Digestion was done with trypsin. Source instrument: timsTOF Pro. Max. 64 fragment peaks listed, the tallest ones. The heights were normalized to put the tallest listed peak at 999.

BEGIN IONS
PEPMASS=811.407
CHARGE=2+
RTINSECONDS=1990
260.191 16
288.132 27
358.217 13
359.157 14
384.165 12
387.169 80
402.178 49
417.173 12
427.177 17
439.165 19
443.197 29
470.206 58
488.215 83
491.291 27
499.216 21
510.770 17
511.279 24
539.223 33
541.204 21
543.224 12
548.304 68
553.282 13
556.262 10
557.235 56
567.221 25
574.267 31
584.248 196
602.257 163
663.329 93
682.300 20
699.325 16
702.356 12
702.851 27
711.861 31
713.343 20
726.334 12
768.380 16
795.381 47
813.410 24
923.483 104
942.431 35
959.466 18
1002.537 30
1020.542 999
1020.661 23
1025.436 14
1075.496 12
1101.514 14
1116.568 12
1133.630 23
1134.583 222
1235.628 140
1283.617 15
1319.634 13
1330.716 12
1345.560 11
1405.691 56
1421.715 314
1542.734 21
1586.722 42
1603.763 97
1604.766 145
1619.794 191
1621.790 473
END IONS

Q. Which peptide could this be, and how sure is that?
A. AEWTNPLFDGGSSLK
Posterior probability: 90%

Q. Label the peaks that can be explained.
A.
* 384.17 = internal WTN-H2O
* 387.17 = b3
* 402.18 = internal WTN
* 470.21 = b4-H2O
* 488.22 = b4
* 491.29 = y5
* 510.77 = y10^2+
* 548.30 = y6
* 574.27 = a5
* 584.25 = b5-H2O
* 602.26 = b5
* 663.33 = y7
* 702.36 = y13-H2O^2+
* 702.85 = y13-NH3^2+
* 795.38 = b7-NH3
* 923.48 = y9
* 942.43 = b8-NH3
* 959.47 = b8
* 1002.54 = y10-H2O
* 1020.54 = y10
* 1116.57 = y11-H2O
* 1134.58 = y11
* 1235.63 = y12
* 1345.56 = b13-NH3
* 1421.72 = y13
* 1621.79 = precursor

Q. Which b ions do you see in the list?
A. b3, b4, b5 and b8.

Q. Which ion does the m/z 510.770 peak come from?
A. m/z 510.770 is identified as y10^2+, representing the last 10 residues (PLFDGGSSLK), charge 2+.

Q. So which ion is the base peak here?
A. The ion y10 gives the peak at m/z 1020.542; it corresponds to the last 10 residues (PLFDGGSSLK), charge 1+.